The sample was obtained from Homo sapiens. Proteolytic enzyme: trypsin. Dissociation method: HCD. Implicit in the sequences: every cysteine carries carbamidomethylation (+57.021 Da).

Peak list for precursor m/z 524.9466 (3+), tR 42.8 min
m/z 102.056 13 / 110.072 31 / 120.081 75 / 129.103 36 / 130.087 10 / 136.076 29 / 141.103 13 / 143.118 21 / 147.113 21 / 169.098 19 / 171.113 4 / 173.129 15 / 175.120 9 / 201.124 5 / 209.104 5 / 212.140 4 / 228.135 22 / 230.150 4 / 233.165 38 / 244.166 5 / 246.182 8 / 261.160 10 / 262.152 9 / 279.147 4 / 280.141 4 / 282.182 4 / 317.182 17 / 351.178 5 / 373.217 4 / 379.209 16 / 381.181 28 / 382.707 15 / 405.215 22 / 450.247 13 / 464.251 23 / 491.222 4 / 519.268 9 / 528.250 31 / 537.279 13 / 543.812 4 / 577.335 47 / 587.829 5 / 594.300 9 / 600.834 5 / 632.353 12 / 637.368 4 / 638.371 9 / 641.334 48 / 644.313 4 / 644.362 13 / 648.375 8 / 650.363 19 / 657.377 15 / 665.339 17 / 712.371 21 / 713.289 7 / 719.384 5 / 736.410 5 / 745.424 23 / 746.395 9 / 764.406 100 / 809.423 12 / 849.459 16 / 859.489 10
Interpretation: VAAHASLNPALFSM(ox)K
Probability correct: 99%
Mods: oxidation on M14; Calculated mass: 1571.8130 Da; Error: +3.2 ppm; Intensity explained: 80%; Bond coverage: 11 of 14; From protein: Bromodomain adjacent to zinc finger domain protein 2A (BAZ2A, Q9UIF9); Location: 1158-1172; Taxon: Homo sapiens
Marked peaks: 110.072: H immonium; 120.081: F immonium; 129.103: y1-18; 130.087: y1-17; 141.103: int(PA-28); 143.118: a2; 147.113: y1; 169.098: int(PA); 171.113: b2; 173.129: int(SL-28); 201.124: int(SL); 209.104: int(AH); 228.135: int(LN); 230.150: y2-64; 233.165: int(LF-28); 261.160: int(LF); 280.141: int(AAH); 282.182: int(PAL); 317.182: y3-64; 351.178: int(AAHA); 373.217: y7-64(2+); 379.209: b4; 381.181: y3; 382.707: b8(2+); 405.215: y7(2+); 450.247: b5; 464.251: y4-64; 519.268: p-17(3+); 528.250: y4; 537.279: b6; 577.335: y5-64; 632.353: b7-18; 641.334: y5; 648.375: y6-64; 650.363: b7; 712.371: y6; 736.410: a8; 745.424: y7-64; 746.395: b8-18; 764.406: b8; 809.423: y7